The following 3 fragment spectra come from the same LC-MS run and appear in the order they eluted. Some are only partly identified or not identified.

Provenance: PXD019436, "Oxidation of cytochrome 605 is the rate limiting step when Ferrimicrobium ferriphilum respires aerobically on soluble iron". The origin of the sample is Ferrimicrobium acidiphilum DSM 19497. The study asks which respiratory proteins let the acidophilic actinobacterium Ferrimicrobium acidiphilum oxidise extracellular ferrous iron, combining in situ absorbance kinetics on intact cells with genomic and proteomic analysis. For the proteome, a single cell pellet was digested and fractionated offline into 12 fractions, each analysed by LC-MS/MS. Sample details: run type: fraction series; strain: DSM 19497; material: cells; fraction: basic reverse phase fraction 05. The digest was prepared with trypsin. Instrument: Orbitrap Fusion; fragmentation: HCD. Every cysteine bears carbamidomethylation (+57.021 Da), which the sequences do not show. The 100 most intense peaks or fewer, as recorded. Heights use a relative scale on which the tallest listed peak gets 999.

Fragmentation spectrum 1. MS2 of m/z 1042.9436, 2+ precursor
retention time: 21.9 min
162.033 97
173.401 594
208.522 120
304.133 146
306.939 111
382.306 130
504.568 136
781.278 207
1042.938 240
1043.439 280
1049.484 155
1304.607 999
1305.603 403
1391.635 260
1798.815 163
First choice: GVM[Oxidation]TCESPGTGATNCGAGVSR, 0.60
Fragment assignments: 1049.484 y(11), 1304.607 y(14), 1391.635 y(15), 304.133 b(3), 781.278 b(7), 1305.603 y(14) M+1

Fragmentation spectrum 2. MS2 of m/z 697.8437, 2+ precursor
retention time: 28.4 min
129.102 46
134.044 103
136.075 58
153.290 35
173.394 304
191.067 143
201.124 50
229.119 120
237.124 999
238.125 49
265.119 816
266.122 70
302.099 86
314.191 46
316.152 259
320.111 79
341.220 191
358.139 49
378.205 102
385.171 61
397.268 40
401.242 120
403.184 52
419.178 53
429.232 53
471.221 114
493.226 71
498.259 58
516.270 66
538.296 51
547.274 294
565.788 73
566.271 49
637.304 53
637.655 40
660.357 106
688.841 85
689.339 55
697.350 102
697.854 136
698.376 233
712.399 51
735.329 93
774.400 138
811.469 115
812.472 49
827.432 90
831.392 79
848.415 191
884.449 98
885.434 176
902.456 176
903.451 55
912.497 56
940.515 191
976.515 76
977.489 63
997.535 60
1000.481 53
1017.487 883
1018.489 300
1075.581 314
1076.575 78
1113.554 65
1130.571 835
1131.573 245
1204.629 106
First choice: TYIDQNLKVEGD, 0.99
Fragment assignments: 134.044 y(1), 191.067 y(2), 320.111 y(3), 419.178 y(4), 547.274 y(5), 660.357 y(6), 774.400 y(7), 902.456 y(8), 1017.487 y(9), 1130.571 y(10), 565.788 y(10)^2+, 265.119 b(2), 378.205 b(3), 493.226 b(4), 735.329 b(6), 848.415 b(7), 976.515 b(8), 1075.581 b(9), 538.296 b(9)^2+, 1204.629 b(10), 302.099 y(3)-18, 884.449 y(8)-18, 885.434 y(8)-17, 1113.554 y(10)-17, 831.392 b(7)-17, 237.124 a(2), 688.841 precursor-18^2+, 201.124 internal ID-28, 229.119 internal ID, 358.139 internal DQN, 471.221 internal IDQN, 136.075 imm(Y), 238.125 a(2) M+1, 266.122 b(2) M+1, 689.339 precursor-18^2+ M+1, 1018.489 y(9) M+1, 1076.575 b(9) M+1, 1131.573 y(10) M+1

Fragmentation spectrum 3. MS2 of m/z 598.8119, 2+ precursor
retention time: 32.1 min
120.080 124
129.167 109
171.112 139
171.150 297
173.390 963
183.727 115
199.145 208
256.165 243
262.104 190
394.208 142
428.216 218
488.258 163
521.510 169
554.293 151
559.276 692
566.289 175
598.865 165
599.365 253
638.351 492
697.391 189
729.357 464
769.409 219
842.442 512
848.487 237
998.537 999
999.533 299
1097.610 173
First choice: VAAGEPLPLSQD, 0.90
Fragment assignments: 262.104 y(2), 559.276 y(5), 769.409 y(7), 171.112 b(2), 428.216 b(5), 638.351 b(7), 848.487 b(9)